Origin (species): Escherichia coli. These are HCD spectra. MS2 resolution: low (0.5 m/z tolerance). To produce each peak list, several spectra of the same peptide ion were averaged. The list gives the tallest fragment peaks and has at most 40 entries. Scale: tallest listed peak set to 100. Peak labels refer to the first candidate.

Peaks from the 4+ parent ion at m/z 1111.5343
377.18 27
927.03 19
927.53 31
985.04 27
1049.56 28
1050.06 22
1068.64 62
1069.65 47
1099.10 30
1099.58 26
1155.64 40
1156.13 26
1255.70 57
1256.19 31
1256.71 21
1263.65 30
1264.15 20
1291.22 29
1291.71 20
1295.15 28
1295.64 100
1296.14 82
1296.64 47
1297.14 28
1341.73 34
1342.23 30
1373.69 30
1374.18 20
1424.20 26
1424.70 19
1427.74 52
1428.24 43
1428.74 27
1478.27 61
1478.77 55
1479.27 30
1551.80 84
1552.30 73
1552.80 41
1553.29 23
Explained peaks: 1068.64 (b9) | 1155.64 (b10 +S) | 1342.23 (b23^2) | 1295.15 (b33^3) | 1069.65 (b9+i)
First choice: WQVSHGPFESYDHLGETNWSLLVQAVNHWHEPTAALMR, probability 60%